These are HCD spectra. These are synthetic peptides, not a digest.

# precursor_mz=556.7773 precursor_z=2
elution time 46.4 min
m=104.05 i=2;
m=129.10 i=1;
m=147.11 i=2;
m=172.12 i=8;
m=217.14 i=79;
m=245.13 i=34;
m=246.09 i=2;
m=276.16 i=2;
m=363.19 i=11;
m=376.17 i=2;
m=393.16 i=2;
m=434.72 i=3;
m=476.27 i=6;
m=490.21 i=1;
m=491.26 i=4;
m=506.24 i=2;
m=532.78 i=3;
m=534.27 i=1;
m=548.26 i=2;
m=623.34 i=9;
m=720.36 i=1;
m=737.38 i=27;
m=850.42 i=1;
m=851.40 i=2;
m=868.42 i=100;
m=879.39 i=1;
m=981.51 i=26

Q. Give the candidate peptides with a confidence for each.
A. MLMNFLSEK, confident, 99%

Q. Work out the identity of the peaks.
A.
- immonium M, 104.05
- y1-H2O, 129.10
- y1, 147.11
- a2, 217.14
- b2, 245.13
- int(MN), 246.09
- y2, 276.16
- y3, 363.19
- b3, 376.17
- int(MNF), 393.16
- y7^2+, 434.72
- y4, 476.27
- b4, 490.21
- y8^2+, 491.26
- int(LMNF), 506.24
- p-NH3^2+, 548.26
- y5, 623.34
- y6-NH3, 720.36
- y6, 737.38
- y7-H2O, 850.42
- y7-NH3, 851.40
- y7, 868.42
- y8, 981.51